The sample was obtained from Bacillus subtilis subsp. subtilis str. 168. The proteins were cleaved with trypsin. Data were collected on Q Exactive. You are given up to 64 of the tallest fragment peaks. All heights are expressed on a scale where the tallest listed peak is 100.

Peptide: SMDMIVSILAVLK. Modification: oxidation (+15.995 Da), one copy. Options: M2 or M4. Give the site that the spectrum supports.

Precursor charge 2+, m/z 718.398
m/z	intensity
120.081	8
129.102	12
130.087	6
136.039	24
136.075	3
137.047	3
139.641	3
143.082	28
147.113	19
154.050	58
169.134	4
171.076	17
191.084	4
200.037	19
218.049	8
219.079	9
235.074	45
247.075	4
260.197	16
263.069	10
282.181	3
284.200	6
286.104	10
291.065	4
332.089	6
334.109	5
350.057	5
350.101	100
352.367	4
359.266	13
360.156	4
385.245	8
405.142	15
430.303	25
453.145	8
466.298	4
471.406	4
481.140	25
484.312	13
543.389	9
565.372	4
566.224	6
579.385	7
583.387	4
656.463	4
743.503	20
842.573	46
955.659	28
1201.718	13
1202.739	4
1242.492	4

The site turns out to be M2: SM(+15.99)DMIVSILAVLK. Placement on M2 fits b(2) at 235.074, b(3) at 350.101 and y(11) at 1201.718; placement on M4 does not.

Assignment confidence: firm
Peak labels: y(1) at 147.113 | y(2) at 260.197 | y(3) at 359.266 | y(4) at 430.303 | y(5) at 543.389 | y(6) at 656.463 | y(7) at 743.503 | y(8) at 842.573 | y(9) at 955.659 | y(11) at 1201.718 | b(2) at 235.074 | b(3) at 350.101 | b(4) at 481.140 | y(1)-H2O at 129.102 | y(1)-NH3 at 130.087 | b(2)-CH4SO at 171.076 | b(3)-CH4SO at 286.104 | b(3)-H2O at 332.089 | a(4) at 453.145 | internal-DM-CO at 219.079 | internal-DM at 247.075 | internal-M(+15.99)D at 263.069 | internal-DMI at 360.156 | internal-SILA at 385.245